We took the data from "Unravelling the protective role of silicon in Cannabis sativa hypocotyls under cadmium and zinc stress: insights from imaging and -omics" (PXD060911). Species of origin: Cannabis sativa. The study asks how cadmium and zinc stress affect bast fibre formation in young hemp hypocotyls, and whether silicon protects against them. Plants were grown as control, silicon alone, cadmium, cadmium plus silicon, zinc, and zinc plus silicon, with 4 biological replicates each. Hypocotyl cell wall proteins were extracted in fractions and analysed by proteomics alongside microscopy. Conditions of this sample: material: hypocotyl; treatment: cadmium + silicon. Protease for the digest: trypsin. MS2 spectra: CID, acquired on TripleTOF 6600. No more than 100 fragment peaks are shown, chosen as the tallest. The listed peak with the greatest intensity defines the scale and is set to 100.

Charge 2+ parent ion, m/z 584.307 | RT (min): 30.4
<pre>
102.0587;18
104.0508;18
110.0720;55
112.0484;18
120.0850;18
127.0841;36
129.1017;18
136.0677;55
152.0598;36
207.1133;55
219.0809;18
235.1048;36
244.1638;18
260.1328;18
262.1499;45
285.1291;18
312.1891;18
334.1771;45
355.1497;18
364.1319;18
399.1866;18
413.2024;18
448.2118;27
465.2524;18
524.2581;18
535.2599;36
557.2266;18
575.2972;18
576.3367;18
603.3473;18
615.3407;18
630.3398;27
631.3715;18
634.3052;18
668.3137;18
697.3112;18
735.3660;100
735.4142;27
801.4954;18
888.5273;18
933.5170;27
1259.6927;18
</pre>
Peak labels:
- y2, 262.1499
- y4, 448.2118
- y6, 634.3052
- y7, 735.3660
- y9, 933.5170
- b2, 235.1048
- b3, 334.1771
- b6-H2O, 615.3407
- a2, 207.1133
- p-H2O++, 575.2972
Peptide call: SFVVTVSADSR, probability 0.98
Elemental formula: C50H82N14O18
Calculated mass: 1166.5932 Da
Share of listed intensity explained: 35%
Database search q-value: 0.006
Neutral mass: 1166.599 Da